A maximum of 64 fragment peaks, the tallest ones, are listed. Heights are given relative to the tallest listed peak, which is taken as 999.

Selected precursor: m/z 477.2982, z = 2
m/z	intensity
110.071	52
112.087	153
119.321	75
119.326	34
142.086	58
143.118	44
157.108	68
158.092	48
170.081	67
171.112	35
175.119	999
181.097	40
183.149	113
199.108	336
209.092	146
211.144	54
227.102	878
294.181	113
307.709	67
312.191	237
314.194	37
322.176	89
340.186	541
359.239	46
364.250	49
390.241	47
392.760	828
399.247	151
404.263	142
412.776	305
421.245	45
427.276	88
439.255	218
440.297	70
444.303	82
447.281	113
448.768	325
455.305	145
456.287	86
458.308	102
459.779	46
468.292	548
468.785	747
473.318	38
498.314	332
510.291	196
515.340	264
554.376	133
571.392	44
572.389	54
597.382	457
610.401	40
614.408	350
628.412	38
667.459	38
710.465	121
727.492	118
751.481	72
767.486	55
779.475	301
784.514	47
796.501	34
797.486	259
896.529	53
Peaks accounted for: no ion series assigned
ID: unidentified
Precursor neutral mass: 952.582 Da

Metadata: Biological source: Homo sapiens. Sample conditions: material: right atrium biopsy; clinical group: mitral valve regurgitation; fraction: 3. Proteins were digested with trypsin. For these measurements the instrument was Q Exactive and fragmentation was done by HCD.